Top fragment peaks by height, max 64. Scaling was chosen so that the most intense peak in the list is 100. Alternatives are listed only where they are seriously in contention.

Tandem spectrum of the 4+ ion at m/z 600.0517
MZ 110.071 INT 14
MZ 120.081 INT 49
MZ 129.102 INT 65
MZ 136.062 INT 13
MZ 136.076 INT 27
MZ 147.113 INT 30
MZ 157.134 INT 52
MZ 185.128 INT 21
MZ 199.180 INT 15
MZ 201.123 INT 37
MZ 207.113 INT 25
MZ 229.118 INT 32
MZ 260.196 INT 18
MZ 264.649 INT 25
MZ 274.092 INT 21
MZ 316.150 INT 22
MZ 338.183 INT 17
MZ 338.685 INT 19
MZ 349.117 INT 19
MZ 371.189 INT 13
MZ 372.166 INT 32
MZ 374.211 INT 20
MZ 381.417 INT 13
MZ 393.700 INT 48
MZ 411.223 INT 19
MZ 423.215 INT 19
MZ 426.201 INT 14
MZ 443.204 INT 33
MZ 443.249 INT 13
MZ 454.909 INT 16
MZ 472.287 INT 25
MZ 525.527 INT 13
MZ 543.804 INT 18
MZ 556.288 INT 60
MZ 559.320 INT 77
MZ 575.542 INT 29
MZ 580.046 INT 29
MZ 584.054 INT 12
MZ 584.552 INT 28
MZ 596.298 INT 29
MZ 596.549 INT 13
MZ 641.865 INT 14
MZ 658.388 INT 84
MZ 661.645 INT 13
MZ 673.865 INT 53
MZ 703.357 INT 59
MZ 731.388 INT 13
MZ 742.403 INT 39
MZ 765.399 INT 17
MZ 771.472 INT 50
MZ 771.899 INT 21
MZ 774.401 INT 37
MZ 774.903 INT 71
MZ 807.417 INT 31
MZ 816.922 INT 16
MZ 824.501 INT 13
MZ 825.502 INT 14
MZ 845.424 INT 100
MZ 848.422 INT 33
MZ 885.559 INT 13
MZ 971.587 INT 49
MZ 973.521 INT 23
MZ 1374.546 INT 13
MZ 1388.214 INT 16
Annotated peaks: 147.113 [y1 +K]; 260.196 [y2 +L]; 845.424 [y7]; 423.215 [y7++]; 973.521 [y8 +K]; 543.804 [y9++ +I]; 673.865 [y11++ +M(+15.99)L]; 774.401 [y13++ +SN]; 372.166 [b3 +AYH]; 443.204 [b4 +A]; 556.288 [b5 +L]; 703.357 [b6 +F]; 129.102 [y1-H2O]; 641.865 [y11-CH4SO++]; 742.403 [y13-CH4SO++]; 765.399 [y13-H2O++]; 207.113 [a2]; 584.054 [precursor-CH4SO++++]; 349.117 [int M(+15.99)SN]; 374.211 [int M(+15.99)LI]; 110.071 [imm H]; 120.081 [imm F]; 136.076 [imm Y]
Call: AYHALFM(+15.99)SNM(+15.99)LIKPTEEELK [0.99]
Monoisotopic mass: 2396.1756 Da | Precursor mass error: +0.9 ppm | Bonds covered: 11 of 19 | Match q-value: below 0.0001 | Source protein: phosphoenolpyruvate carboxykinase (ATP) (CHLRE_02g141400v5, A8J0N7) | Position in protein: 185-204 | Species: Chlamydomonas reinhardtii | Neutral mass: 2396.178 Da

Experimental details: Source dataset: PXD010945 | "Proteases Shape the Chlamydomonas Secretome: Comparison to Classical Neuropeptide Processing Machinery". The sample originates from Chlamydomonas reinhardtii. Sample conditions: material: soluble secretome of mating gametes; extract: SDS-PAGE gel slice, tryptic digest. The proteins underwent trypsin digestion. Mass spectrometer used: Orbitrap Fusion.